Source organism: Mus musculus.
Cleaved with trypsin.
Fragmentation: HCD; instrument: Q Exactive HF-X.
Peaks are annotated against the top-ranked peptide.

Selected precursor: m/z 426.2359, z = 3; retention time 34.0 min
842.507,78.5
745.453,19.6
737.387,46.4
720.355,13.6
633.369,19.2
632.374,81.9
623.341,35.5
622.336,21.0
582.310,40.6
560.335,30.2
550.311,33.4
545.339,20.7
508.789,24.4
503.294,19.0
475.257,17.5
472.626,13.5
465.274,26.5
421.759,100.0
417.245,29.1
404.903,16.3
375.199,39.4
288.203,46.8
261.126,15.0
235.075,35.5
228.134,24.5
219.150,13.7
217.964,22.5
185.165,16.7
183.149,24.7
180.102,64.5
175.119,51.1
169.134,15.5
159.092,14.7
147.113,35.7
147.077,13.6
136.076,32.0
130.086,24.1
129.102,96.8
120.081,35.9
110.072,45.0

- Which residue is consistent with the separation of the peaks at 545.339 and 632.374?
  For a gap of 87.035, the match is serine (S), with residue mass 87.032.

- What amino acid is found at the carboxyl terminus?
  The residue is arginine (R).

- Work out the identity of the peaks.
    175.119 y1 +R
  288.203 y2 +L
  417.245 y3 +E
  545.339 y4 +K
  632.374 y5 +S
  745.453 y6 +L
  842.507 y7 +P
  421.759 y7++
  465.274 y8++ +S
  508.789 y9++ +S
  582.310 y10++ +M(+15.99)
  261.126 b2 +IM(+15.99)
  550.311 y10-CH4SO++
  404.903 parent-CH4SO+++

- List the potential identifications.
  1. IM(+15.99)SSPLSKELR, probability 0.99

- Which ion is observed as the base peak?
  Ion: y7++. m/z: 421.759. Corresponds to the last 7 residues (PLSKELR), charge 2+.